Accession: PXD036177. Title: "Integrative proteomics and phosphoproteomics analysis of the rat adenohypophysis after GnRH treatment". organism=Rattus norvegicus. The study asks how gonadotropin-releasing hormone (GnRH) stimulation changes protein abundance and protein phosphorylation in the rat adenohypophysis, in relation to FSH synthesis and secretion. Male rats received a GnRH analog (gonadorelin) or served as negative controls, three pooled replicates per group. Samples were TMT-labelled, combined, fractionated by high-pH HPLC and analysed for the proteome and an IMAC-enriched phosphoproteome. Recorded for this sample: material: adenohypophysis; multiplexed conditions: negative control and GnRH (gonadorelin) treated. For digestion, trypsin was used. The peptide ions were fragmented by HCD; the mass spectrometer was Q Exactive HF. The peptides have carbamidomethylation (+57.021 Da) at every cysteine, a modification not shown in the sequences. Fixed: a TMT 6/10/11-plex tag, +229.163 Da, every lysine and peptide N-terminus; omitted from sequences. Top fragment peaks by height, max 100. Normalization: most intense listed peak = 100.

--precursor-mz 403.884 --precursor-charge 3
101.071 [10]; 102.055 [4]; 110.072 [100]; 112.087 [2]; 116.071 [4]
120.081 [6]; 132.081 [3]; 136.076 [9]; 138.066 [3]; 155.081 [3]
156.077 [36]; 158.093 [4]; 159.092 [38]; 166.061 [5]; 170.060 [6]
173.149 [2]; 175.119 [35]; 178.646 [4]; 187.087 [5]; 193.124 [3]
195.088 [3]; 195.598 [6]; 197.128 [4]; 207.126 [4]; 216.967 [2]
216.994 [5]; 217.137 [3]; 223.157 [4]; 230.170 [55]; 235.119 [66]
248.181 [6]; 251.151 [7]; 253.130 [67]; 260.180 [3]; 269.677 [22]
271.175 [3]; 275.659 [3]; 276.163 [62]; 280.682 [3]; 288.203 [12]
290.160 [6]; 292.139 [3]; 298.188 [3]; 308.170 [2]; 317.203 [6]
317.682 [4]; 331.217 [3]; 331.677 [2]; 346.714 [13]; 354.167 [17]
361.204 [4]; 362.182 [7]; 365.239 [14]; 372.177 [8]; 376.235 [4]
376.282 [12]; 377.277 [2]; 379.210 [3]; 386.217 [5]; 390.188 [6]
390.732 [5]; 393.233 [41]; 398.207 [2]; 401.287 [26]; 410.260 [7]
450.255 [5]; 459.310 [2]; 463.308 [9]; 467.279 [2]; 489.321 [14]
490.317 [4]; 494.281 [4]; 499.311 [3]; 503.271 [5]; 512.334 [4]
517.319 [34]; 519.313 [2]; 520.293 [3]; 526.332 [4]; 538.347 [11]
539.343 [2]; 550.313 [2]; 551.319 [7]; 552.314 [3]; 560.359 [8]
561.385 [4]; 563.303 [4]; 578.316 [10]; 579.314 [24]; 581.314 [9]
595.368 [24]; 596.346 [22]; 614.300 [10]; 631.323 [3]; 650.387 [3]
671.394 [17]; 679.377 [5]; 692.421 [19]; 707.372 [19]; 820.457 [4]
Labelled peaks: 101.071 is imm. Q | 110.072 is imm. H | 136.076 is imm. Y | 138.066 is y1-H2O | 156.077 is y1 | 159.092 is imm. W | 195.598 is y3(2+) | 230.170 is cleaved tag | 235.119 is y2-H2O | 253.130 is y2 | 365.239 is a1 | 372.177 is y3-H2O | 379.210 is int QIH | 390.188 is y3 | 393.233 is b1 | 398.207 is precursor-NH3(3+) | 503.271 is y4 | 551.319 is a2 | 579.314 is b2 | 614.300 is y5-NH3 | 679.377 is a3 | 707.372 is b3 | 820.457 is b4
Best match: YWQIHPH
How sure: 0.99
Elemental formula: C56[13C]4H81N14[15N]O12
Theoretical neutral mass: 1208.6294 Da
Share of listed intensity explained: 48%
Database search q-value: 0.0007
Source protein: Decorin (Dcn, Q01129)
Protein positions: 331-337
Precursor neutral mass: 1208.630 Da
Termini: one end was not made by the enzyme
Order taken from the database: none